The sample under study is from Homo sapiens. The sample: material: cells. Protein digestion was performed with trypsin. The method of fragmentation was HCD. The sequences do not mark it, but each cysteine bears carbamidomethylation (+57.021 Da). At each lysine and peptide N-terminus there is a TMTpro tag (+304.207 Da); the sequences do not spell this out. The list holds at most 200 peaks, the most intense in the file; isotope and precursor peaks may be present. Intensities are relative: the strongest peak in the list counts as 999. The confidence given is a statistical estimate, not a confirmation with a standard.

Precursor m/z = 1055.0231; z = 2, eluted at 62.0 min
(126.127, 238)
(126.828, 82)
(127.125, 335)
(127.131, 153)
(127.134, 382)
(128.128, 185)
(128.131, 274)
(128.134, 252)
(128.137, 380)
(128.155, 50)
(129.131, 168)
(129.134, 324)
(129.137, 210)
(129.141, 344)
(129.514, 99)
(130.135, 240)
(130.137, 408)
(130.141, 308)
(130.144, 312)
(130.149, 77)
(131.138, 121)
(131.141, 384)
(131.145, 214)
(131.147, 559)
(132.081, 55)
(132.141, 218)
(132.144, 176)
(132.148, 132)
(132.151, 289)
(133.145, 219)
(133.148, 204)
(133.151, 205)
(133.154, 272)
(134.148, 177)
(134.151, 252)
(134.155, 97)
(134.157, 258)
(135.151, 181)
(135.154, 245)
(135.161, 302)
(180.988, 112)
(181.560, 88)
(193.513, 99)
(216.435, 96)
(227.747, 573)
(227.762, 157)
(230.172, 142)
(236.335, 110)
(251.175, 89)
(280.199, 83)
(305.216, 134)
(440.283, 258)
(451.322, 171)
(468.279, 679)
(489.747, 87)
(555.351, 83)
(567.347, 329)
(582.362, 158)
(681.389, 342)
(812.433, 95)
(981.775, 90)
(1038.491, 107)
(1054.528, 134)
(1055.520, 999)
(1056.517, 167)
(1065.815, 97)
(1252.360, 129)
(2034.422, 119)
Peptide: YVNMQDPEMDMK
Conf.: secure, 99%
Precursor mass error: +3.7 ppm; Bonds covered: 6 of 11; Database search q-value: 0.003; Neutral mass: 2108.032 Da; Residues the ladder does not order: Q5-D10
Fragment annotation:
468.279 → b1
131.147 → tag reporter
130.137 → tag reporter
131.141 → tag reporter
127.134 → tag reporter
128.137 → tag reporter
129.141 → tag reporter
681.389 → b3
127.125 → tag reporter
567.347 → b2
129.134 → tag reporter
130.144 → tag reporter
130.141 → tag reporter
135.161 → tag reporter
132.151 → tag reporter
128.131 → tag reporter
133.154 → tag reporter
440.283 → a1
134.157 → tag reporter
128.134 → tag reporter
134.151 → tag reporter
135.154 → tag reporter
130.135 → tag reporter
126.127 → tag reporter
133.145 → tag reporter
132.141 → tag reporter
131.145 → tag reporter
129.137 → tag reporter
133.151 → tag reporter
133.148 → tag reporter
128.128 → tag reporter
135.151 → tag reporter
134.148 → tag reporter
132.144 → tag reporter
451.322 → y1
129.131 → tag reporter
582.362 → y2
127.131 → tag reporter
305.216 → whole tag
132.148 → tag reporter
131.138 → tag reporter
1038.491 → b6-NH3
134.155 → tag reporter
812.433 → b4
130.149 → tag reporter